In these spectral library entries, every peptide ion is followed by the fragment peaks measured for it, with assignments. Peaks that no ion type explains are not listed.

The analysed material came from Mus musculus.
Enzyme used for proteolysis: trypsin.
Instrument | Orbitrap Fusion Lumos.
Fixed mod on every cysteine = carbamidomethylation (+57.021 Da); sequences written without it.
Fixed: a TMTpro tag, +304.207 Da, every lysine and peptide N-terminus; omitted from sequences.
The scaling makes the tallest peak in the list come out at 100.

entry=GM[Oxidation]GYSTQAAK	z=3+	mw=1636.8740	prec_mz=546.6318
"MZ","Abund","annotation"
"136.0753","44","immonium Y"
"305.2140","40","cleaved tag"
"362.2354","15","b(1)"
"451.3195","100","y(1)"
"502.2943","11","b(3)-CH4SO"
"509.2704","12","b(2)"
"522.3564","33","y(2)"
"566.2923","42","b(3)"
"593.3937","25","y(3)"
"665.3572","9","b(4)-CH4SO"
"701.3602","10","a(4)"
"729.3549","18","b(4)"
"752.3890","5","b(5)-CH4SO"
"816.3869","5","b(5)"
Estimated confidence: 0.99

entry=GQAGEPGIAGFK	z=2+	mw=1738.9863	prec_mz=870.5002
"MZ","Abund","annotation"
"120.0806","7","immonium F"
"268.1654","7","int. PGI"
"305.2141","44","cleaved tag"
"362.2353","28","b(1)"
"396.2251","7","int. PGIAG"
"451.3196","47","y(1)"
"462.2991","18","a(2)"
"490.2943","50","b(2)"
"533.3362","15","a(3)"
"561.3317","24","b(3)"
"598.3881","12","y(2)"
"618.3513","19","b(4)"
"655.4092","33","y(3)"
"719.3990","51","a(5)"
"726.4467","45","y(4)"
"747.3951","100","b(5)"
"844.4425","10","b(6)"
"901.4692","28","b(7)"
"986.5538","30","a(8)"
"993.6038","74","y(7)"
"1014.5529","22","b(8)"
"1085.5933","9","b(9)"
"1179.6764","10","y(9)"
Estimated confidence: 0.99

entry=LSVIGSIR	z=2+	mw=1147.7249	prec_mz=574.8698
"MZ","Abund","annotation"
"158.0922","6","y(1)-NH3"
"175.1188","29","y(1)"
"271.1756","6","y(2)-NH3"
"288.2027","4","y(2)"
"305.2142","16","cleaved tag"
"390.3034","6","a(1)"
"415.2296","4","y(4)-NH3"
"418.2984","14","b(1)"
"432.2565","4","y(4)"
"505.3302","12","b(2)"
"528.3140","4","y(5)-NH3"
"545.3406","4","y(5)"
"586.3880","4","b(3)-H2O"
"604.3984","22","b(3)"
"644.4085","3","y(6)"
"717.4823","7","b(4)"
"731.4401","12","y(7)"
"774.5034","8","b(5)"
"843.5232","10","b(6)-H2O"
"861.5349","8","b(6)"
"1148.7313","100","precursor"
Estimated confidence: 0.99